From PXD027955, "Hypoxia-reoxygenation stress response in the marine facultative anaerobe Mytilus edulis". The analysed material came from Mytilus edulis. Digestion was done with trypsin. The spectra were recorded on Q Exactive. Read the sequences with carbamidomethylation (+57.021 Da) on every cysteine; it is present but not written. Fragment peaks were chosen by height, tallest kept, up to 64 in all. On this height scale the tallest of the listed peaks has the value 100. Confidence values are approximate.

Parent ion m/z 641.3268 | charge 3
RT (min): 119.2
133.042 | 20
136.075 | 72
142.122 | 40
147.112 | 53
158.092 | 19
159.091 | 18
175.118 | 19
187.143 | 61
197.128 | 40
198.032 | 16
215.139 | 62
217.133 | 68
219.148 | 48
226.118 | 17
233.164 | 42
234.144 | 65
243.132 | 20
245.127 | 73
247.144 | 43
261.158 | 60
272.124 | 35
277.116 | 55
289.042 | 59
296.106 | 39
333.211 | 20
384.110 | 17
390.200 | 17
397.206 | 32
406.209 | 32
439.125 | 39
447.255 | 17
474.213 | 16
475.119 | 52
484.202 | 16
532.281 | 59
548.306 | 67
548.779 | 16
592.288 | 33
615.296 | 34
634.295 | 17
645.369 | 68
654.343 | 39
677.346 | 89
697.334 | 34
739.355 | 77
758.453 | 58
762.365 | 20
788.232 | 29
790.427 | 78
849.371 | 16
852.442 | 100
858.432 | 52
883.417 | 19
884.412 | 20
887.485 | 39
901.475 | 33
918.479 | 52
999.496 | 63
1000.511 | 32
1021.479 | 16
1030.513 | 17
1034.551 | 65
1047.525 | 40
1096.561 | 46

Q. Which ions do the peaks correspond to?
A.
ion	m/z
y1	147.112
a2	187.143
b2-H2O	197.128
b2	215.139
y2	234.144
internal-DGV	272.124
y3	333.211
internal-FLE	390.200
y4	447.255
y5	548.306
b6	615.296
y11 2+	654.343
y6	677.346
b7	762.365
y7	790.427
y8	918.479
y9-NH3	1030.513
y9	1047.525

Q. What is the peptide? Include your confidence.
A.
1) ITEDGVFLEQLETNVSK: 0.99

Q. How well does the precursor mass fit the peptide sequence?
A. The error is -4.9 ppm, given a calculated m/z of 641.3300.

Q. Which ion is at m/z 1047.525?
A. m/z: 1047.525 | Ion: y9 | Description: the last 9 residues (EQLETNVSK), charge 1+